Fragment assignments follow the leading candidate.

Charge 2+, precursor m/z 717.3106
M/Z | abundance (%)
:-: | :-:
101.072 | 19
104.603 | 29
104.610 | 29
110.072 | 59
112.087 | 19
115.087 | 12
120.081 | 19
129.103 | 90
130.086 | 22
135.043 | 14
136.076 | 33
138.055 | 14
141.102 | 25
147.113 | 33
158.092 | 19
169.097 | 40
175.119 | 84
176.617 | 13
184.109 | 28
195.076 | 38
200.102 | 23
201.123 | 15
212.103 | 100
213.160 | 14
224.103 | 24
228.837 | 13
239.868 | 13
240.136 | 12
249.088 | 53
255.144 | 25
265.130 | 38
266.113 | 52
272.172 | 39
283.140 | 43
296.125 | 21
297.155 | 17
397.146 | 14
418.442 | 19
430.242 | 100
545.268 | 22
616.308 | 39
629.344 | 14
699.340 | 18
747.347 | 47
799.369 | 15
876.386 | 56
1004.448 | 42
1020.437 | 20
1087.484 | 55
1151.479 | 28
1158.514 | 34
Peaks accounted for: 175.119 = y1+; 272.172 = y2+; 430.242 = y4+; 545.268 = y5+; 616.308 = y6+; 747.347 = y7+; 876.386 = y8+; 1004.448 = y9+; 1151.479 = y10+; 212.103 = b2+; 283.140 = b3+; 158.092 = y1-NH3+; 1087.484 = y10-CH4SO+; 195.076 = b2-NH3+; 265.130 = b3-H2O+; 266.113 = b3-NH3+; 184.109 = a2+; 255.144 = a3+; 141.102 = internal PA-CO; 169.097 = internal PA; 101.072 = Q immonium; 112.087 = R-NH3 immonium
Call: NPAM(+15.99)QEMADSAPR
Assignment confidence: firm, 99%
Alternatives: none found
Mods: oxidation on M4
Molecular formula: C56H92N18O22S2
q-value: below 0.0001
Protein: Histidine--tRNA ligase (hisS, Q7WHN1)
Order taken from the database: N1-P2, S10-A11

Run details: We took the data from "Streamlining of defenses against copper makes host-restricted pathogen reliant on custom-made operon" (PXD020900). The biological material was derived from Bordetella bronchiseptica. The sample: material: cells; medium: Stainer-Scholte medium. enzyme=trypsin. Note that the instrument was Q Exactive.